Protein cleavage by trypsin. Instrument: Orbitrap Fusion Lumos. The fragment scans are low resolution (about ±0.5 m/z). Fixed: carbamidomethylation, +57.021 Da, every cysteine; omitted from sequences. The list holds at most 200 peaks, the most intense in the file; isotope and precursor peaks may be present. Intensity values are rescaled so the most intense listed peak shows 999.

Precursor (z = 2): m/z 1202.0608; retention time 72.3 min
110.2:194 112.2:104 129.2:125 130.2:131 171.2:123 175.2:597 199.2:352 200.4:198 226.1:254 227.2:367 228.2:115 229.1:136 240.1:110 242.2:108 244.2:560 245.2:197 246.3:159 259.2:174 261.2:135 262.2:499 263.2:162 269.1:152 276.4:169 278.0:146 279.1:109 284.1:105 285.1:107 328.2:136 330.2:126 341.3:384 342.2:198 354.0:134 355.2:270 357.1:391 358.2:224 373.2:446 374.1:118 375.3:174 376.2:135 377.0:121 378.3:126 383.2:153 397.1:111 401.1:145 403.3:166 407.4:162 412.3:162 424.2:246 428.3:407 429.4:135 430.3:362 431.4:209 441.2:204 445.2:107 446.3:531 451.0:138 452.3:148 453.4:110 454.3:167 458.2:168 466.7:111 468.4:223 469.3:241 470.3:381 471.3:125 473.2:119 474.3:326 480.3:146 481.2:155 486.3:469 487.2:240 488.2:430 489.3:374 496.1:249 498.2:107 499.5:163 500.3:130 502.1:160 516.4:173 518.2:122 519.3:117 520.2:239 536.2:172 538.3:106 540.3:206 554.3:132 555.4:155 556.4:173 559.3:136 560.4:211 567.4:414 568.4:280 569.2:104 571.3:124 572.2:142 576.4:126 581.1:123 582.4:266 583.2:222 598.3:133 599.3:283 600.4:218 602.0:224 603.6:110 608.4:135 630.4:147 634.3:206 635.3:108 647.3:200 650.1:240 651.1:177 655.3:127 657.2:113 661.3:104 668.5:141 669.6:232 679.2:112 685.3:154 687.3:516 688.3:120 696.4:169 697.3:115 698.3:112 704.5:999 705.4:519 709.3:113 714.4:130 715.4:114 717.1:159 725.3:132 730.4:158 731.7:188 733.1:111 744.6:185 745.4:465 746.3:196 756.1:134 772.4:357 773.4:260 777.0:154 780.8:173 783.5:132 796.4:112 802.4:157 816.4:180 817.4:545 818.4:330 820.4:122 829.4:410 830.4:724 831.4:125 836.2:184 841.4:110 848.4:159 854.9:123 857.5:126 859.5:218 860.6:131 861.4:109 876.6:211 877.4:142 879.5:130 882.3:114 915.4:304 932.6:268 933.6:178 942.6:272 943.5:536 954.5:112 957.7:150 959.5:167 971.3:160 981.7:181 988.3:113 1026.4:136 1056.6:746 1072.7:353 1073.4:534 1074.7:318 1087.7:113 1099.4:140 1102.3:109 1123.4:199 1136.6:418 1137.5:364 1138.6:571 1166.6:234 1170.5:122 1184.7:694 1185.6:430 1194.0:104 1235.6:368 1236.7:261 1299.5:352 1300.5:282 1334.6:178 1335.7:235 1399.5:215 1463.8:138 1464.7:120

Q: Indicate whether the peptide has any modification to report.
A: Yes, it has oxidation on M12.

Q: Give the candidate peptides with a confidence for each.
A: LLNEENYEVYGM[Oxidation]DIGSNAISR
P(correct): 99%

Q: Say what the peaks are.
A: 704.5 (y(7)); 175.2 (y(1)); 817.4 (y(8)); 446.3 (y(4)); 705.4 (y(7) 13C); 262.2 (y(2)); 1136.6 (y(11)); 341.3 (b(3)); 470.3 (b(4)); 227.2 (b(2)); 1137.5 (y(11) 13C); 199.2 (a(2)); 1299.5 (y(12)); 818.4 (y(8) 13C); 599.3 (b(5)); 1300.5 (y(12) 13C); 932.6 (y(9)); 582.4 (b(5)-NH3); 859.5 (b(7)-NH3); 560.4 (y(5)); 647.3 (y(6)); 933.6 (y(9) 13C); 375.3 (y(3)); 696.4 (b(6)-NH3); 452.3 (b(4)-H2O); 630.4 (y(6)-NH3); 860.6 (b(7)-NH3 13C); 471.3 (b(4) 13C)

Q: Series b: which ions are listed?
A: b2, b3, b4 and b5.

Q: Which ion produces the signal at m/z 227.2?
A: The m/z 227.2 peak is b(2), meaning the first 2 residues (LL), charge 1+.

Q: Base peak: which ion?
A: The annotation at m/z 704.5 is y(7), which stands for the last 7 residues (GSNAISR), charge 1+.